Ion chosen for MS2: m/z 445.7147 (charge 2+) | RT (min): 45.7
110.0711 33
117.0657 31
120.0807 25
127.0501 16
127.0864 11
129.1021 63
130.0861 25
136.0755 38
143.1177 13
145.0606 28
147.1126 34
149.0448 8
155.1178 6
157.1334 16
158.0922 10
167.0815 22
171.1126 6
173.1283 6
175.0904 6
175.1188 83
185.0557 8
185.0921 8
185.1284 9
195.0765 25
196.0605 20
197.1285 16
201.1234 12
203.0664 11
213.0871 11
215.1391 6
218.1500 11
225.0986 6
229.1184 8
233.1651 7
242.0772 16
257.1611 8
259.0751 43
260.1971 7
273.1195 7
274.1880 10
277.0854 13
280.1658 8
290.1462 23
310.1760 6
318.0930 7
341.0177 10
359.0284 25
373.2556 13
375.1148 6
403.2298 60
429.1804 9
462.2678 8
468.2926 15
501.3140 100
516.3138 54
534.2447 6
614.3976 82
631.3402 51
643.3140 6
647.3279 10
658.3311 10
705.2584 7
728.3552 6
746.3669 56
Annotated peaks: 175.12 = y1, 290.15 = y2, 403.23 = y3, 516.31 = y4, 631.34 = y5, 746.37 = y6, 145.06 = b2, 375.11 = b4, 158.09 = y1-NH3, 273.12 = y2-NH3, 728.36 = y6-H2O, 127.05 = b2-H2O, 242.08 = b3-H2O, 117.07 = a2, 318.09 = int. SDD
What it could be:
- GSDDLLDR (99%)
PTMs: none; Matched intensity: 34%; Bonds covered: 6 of 7; Neutral mass: 889.415 Da; Specificity: one end was not made by the enzyme; Residues whose order the peaks leave open: G1-S2

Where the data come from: Digestion of the proteins employed trypsin. The peptide ions were fragmented by HCD; the mass spectrometer was Orbitrap Exploris 480.